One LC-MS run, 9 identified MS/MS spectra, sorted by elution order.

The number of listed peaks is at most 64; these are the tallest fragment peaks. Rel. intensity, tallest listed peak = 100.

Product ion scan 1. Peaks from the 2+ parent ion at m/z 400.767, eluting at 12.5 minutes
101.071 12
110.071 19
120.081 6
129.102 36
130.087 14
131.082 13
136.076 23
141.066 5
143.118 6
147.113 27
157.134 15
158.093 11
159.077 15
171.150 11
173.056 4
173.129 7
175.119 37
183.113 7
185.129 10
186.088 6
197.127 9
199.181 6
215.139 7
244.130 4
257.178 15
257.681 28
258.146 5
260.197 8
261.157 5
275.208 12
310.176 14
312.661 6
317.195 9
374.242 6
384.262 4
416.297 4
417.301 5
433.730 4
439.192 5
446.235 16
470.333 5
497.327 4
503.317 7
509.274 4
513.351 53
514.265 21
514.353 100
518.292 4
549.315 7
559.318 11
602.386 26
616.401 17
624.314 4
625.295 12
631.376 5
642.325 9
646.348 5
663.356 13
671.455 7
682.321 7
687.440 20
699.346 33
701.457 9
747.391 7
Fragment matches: {"147.113": "y(1) +K", "275.208": "y(2) +K", "503.317": "y(4) +ID", "616.401": "y(5) +I", "687.440": "y(6) +A", "185.129": "b(2) +IA", "129.102": "y(1)-H2O", "130.087": "y(1)-NH3", "157.134": "a(2)"}
Peptide: IAIIDKK (highly likely, 90%)

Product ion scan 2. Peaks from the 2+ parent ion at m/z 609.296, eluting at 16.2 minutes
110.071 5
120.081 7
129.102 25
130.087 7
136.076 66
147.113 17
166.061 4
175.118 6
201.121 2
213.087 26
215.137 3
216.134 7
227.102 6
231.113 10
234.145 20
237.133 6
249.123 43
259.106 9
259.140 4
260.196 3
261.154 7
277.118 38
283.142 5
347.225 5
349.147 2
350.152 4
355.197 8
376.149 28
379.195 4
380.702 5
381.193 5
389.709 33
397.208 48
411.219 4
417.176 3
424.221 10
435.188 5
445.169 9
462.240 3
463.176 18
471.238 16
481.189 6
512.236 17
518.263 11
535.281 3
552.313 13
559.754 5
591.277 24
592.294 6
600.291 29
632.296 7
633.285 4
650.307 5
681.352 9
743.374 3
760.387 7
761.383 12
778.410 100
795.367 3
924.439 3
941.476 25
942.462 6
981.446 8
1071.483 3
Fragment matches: {"147.113": "y(1) +K", "261.154": "y(2) +N", "424.221": "y(3) +Y", "552.313": "y(4) +K", "681.352": "y(5) +E", "778.410": "y(6) +P", "389.709": "y(6) 2+", "941.476": "y(7) +Y", "471.238": "y(7) 2+", "277.118": "b(2) +EF", "1071.483": "b(8)", "129.102": "y(1)-H2O", "130.087": "y(1)-NH3", "535.281": "y(4)-NH3", "760.387": "y(6)-H2O", "761.383": "y(6)-NH3", "380.702": "y(6)-H2O 2+", "381.193": "y(6)-NH3 2+", "924.439": "y(7)-NH3", "462.240": "y(7)-H2O 2+", "259.106": "b(2)-H2O", "249.123": "a(2)", "600.291": "p-H2O 2+", "227.102": "internal PE", "355.197": "internal PEK", "518.263": "internal YPEK", "120.081": "immonium F", "136.076": "immonium Y"}
Peptide: EFYPEKYNK (almost certain, 99%)

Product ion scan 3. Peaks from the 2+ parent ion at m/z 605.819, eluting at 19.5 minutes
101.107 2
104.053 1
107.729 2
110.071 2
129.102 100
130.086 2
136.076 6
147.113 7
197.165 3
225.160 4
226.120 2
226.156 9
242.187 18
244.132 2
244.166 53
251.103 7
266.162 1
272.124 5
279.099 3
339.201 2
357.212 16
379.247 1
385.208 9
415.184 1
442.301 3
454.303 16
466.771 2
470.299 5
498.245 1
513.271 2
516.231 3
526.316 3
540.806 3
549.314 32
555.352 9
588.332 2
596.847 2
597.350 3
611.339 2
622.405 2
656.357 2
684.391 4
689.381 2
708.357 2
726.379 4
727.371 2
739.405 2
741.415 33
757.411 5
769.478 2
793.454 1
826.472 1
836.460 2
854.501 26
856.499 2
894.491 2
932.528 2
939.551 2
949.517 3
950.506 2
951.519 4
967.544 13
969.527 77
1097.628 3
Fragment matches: {"147.113": "y(1) +K", "244.166": "y(2) +P", "622.405": "y(5) +HKI", "769.478": "y(6) +F", "932.528": "y(7) +Y", "466.771": "y(7) 2+", "279.099": "b(2) +DY", "129.102": "y(1)-H2O", "130.086": "y(1)-NH3", "226.156": "y(2)-H2O", "251.103": "a(2)", "101.107": "immonium K", "110.071": "immonium H", "136.076": "immonium Y"}
Peptide: DYYFHKIPK (almost certain, 99%)
Likely interfering peptide: LKDLGETPLPK (2+), giving b(2) 242.187, b(3) 357.212, y(4) 454.303, b(4) 470.299, y(5) 555.352, b(6) 656.357, y(6) 684.391, y(7) 741.415, b(7) 757.411, y(8) 854.501, b(9) 967.544, y(9) 969.527, y(10) 1097.628

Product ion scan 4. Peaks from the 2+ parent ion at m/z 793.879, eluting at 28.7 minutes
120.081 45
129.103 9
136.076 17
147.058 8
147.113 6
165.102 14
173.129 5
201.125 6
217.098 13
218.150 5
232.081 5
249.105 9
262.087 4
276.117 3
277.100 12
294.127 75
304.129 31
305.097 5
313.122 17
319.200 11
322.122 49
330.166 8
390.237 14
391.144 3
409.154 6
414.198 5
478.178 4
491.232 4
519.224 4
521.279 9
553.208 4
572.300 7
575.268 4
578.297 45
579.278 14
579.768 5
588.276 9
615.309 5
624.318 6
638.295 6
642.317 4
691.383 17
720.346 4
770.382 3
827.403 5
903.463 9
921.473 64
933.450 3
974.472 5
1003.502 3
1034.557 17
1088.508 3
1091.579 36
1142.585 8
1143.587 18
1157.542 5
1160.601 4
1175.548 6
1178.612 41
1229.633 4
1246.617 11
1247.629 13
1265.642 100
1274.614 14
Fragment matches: {"147.113": "y(1) +K", "218.150": "y(2) +A", "319.200": "y(3) +T", "390.237": "y(4) +A", "521.279": "y(5) +M", "578.297": "y(6) +G", "691.383": "y(7) +I", "921.473": "y(9) +ET", "1034.557": "y(10) +I", "1091.579": "y(11) +G", "1178.612": "y(12) +S", "1265.642": "y(13) +S", "720.346": "y(14) 2+ +C[+71.0371]", "322.122": "b(2) +FC[+71.0371]", "409.154": "b(3) +S", "553.208": "b(5) +SG", "129.103": "y(1)-H2O", "201.125": "y(2)-NH3", "903.463": "y(9)-H2O", "1160.601": "y(12)-H2O", "1247.629": "y(13)-H2O", "624.318": "y(13)-H2O 2+", "391.144": "b(3)-H2O", "478.178": "b(4)-H2O", "294.127": "a(2)", "262.087": "internal C[+71.0371]S", "120.081": "immonium F"}
Peptide: FC[+71.0371]SSGIETIGMATAK (highly likely, 90%)

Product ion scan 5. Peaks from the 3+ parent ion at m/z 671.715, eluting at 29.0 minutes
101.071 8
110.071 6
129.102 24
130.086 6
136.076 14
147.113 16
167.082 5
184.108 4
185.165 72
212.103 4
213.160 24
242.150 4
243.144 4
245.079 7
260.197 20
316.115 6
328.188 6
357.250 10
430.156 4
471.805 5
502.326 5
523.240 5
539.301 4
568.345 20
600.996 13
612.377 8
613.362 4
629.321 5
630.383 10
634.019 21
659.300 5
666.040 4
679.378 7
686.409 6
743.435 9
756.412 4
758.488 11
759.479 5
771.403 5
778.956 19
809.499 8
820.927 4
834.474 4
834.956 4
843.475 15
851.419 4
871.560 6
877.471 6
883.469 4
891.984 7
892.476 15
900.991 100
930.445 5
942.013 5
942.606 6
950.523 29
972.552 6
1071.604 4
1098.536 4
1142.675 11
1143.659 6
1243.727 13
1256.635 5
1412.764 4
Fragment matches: {"147.113": "y(1) +K", "260.197": "y(2) +I", "502.326": "y(4) +LE", "630.383": "y(5) +Q", "758.488": "y(6) +K", "871.560": "y(7) +L", "942.606": "y(8) +A", "471.805": "y(8) 2+", "1142.675": "y(10) +AE", "1243.727": "y(11) +T", "686.409": "y(12) 2+ +K", "743.435": "y(13) 2+ +N", "778.956": "y(14) 2+ +A", "843.475": "y(15) 2+ +E", "900.991": "y(16) 2+ +D", "600.996": "y(16) 3+", "950.523": "y(17) 2+ +V", "634.019": "y(17) 3+", "213.160": "b(2) +IV", "328.188": "b(3) +D", "756.412": "b(14) 2+", "877.471": "b(16) 2+ +LE", "129.102": "y(1)-H2O", "130.086": "y(1)-NH3", "612.377": "y(5)-H2O", "613.362": "y(5)-NH3", "834.474": "y(15)-H2O 2+", "834.956": "y(15)-NH3 2+", "891.984": "y(16)-H2O 2+", "892.476": "y(16)-NH3 2+", "942.013": "y(17)-NH3 2+", "185.165": "a(2)", "666.040": "p-NH3 3+", "242.150": "internal QL", "243.144": "internal NK", "245.079": "internal DE", "316.115": "internal DEA", "430.156": "internal DEAN", "101.071": "immonium Q"}
Peptide: IVDEANKTAEALKQLEIK (almost certain, 99%)

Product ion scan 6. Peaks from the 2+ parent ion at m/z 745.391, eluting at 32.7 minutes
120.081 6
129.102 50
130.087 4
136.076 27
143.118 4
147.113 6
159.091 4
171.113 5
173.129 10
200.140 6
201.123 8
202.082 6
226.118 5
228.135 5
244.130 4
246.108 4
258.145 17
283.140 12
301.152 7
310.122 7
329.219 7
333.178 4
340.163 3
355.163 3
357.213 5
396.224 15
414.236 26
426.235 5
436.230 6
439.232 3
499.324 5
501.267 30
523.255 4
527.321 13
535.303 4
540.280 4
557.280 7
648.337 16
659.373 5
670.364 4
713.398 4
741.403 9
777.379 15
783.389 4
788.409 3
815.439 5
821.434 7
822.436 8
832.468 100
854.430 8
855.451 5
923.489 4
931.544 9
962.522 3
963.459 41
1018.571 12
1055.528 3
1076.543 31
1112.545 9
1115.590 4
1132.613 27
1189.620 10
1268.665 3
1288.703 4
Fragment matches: {"147.113": "y(1) +K", "333.178": "y(3) +GE", "501.267": "y(5) +PA", "648.337": "y(6) +F", "777.379": "y(7) +E", "963.459": "y(8) +W", "1076.543": "y(9) +L", "1189.620": "y(10) +L", "301.152": "b(3) +GDK", "414.236": "b(4) +L", "527.321": "b(5) +L", "713.398": "b(6) +W", "129.102": "y(1)-H2O", "130.087": "y(1)-NH3", "258.145": "y(2)-H2O", "283.140": "b(3)-H2O", "396.224": "b(4)-H2O", "499.324": "a(5)", "226.118": "internal PAG", "355.163": "internal PAGE", "357.213": "internal DKL", "120.081": "immonium F", "159.091": "immonium W"}
Peptide: GDKLLWEFPAGEK (almost certain, 99%)

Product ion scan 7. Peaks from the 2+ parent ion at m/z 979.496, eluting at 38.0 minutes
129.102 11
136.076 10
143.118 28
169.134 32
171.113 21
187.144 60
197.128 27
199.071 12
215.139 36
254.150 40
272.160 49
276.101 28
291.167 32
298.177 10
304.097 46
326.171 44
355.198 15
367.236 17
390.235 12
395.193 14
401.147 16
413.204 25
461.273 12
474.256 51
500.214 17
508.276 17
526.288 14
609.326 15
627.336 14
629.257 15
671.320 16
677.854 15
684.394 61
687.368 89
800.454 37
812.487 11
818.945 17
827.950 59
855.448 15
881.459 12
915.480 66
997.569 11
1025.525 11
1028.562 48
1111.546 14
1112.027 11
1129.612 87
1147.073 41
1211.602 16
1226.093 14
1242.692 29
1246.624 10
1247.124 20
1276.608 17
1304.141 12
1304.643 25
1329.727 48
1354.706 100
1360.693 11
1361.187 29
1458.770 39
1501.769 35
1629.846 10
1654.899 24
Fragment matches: {"291.167": "y(3) +SGK", "390.235": "y(4) +V", "461.273": "y(5) +A", "687.368": "y(7) +PE", "800.454": "y(8) +L", "915.480": "y(9) +D", "1028.562": "y(10) +I", "1129.612": "y(11) +T", "1242.692": "y(12) +L", "1329.727": "y(13) +S", "1458.770": "y(14) +E", "1654.899": "y(16) +PV", "827.950": "y(16) 2+", "304.097": "b(2) +C[+71.0371]E", "401.147": "b(3) +P", "500.214": "b(4) +V", "629.257": "b(5) +E", "129.102": "y(1)-H2O", "818.945": "y(16)-H2O 2+", "276.101": "a(2)", "143.118": "internal AV-CO", "169.134": "internal PV-CO", "171.113": "internal AV", "187.144": "internal LT-CO", "197.128": "internal PV", "215.139": "internal LT", "326.171": "internal EPV", "413.204": "internal PVES", "526.288": "internal PVESL", "627.336": "internal PVESLT"}
Peptide: C[+71.0371]EPVESLTIDLPEAVSGK (highly likely, 90%)

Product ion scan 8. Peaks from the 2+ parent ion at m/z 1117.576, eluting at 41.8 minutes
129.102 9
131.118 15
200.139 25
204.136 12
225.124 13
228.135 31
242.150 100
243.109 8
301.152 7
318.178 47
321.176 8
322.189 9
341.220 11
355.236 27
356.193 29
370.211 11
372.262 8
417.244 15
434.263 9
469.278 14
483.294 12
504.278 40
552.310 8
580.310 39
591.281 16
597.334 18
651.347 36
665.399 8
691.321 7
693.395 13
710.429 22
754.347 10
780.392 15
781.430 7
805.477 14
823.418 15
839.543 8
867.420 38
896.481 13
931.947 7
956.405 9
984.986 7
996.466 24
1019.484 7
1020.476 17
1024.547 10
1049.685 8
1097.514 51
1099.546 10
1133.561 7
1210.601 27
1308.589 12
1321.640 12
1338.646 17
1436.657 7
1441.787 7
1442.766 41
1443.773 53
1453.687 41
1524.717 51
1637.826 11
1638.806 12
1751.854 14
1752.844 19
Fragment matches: {"204.136": "y(2) +GK", "318.178": "y(3) +N", "417.244": "y(4) +V", "504.278": "y(5) +S", "651.347": "y(6) +F", "780.392": "y(7) +E", "867.420": "y(8) +S", "996.466": "y(9) +E", "1097.514": "y(10) +T", "1210.601": "y(11) +L", "1338.646": "y(12) +Q", "1453.687": "y(13) +D", "1524.717": "y(14) +A", "1637.826": "y(15) +L", "1751.854": "y(16) +N", "242.150": "b(2) +IQ", "355.236": "b(3) +L", "483.294": "b(4) +Q", "597.334": "b(5) +N", "710.429": "b(6) +L", "896.481": "b(8) +AD", "1024.547": "b(9) +Q", "129.102": "y(1)-H2O", "301.152": "y(3)-NH3", "1321.640": "y(12)-NH3", "1436.657": "y(13)-NH3", "754.347": "y(14)-NH3 2+", "931.947": "y(17)-NH3 2+", "225.124": "b(2)-NH3", "580.310": "b(5)-NH3", "693.395": "b(6)-NH3", "200.139": "internal NL-CO", "228.135": "internal NL", "243.109": "internal QN", "356.193": "internal LQN", "370.211": "internal QLQ", "469.278": "internal LQNL", "1752.844": "y(16) M+1"}
Peptide: IQLQNLADQLTESEFSVNGK (almost certain, 99%)

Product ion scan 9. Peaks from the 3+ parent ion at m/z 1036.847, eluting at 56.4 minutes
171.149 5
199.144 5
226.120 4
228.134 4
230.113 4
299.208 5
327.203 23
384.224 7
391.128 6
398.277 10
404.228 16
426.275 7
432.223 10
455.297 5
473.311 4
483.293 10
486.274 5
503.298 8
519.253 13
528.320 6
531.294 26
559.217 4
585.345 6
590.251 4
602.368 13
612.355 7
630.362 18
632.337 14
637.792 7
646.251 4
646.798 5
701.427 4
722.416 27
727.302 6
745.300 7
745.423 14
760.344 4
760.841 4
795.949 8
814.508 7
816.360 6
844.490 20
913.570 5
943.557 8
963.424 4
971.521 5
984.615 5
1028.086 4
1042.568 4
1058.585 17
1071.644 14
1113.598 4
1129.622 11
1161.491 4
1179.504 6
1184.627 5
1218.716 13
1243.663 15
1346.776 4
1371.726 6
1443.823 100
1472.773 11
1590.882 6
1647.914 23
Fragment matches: {"404.228": "y(4)", "519.253": "y(5) +D", "632.337": "y(6) +I", "745.423": "y(7) +I", "844.490": "y(8) +V", "943.557": "y(9) +V", "1058.585": "y(10) +D", "1129.622": "y(11) +A", "1243.663": "y(12) +N", "1371.726": "y(13) +Q", "1472.773": "y(14) +T", "391.128": "b(4)", "559.217": "b(6) +PA", "646.251": "b(7) +S", "816.360": "b(9) +VA", "963.424": "b(10) +F", "1179.504": "b(12) +DT", "727.302": "b(8)-H2O", "1161.491": "b(12)-H2O", "230.113": "internal TAG"}
Peptide: MGSDPASVAFDTLSSAVTQNADVVIIDTAGR (almost certain, 99%)
Likely interfering peptide: VVAGVGFPQFSAVLEVAAAIK (2+), giving b(2) 199.144, b(4) 327.203, b(5) 426.275, y(5) 473.311, b(6) 483.293, b(7) 630.362, y(8) 814.508, y(9) 913.570, y(10) 984.615, y(11) 1071.644, y(12) 1218.716, y(13) 1346.776, y(14) 1443.823, y(15) 1590.882, y(16) 1647.914

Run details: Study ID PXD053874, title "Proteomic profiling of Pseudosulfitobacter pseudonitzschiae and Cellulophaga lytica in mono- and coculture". The study's record names Cellulophaga lytica and Pseudosulfitobacter pseudonitzschiae. Recorded for this sample: material: cells from agar colonies; medium: RMAR agar (1.2% agar). Proteins were proteolysed with trypsin. The fragmentation method was HCD, and the measurements were made on Orbitrap Exploris 480.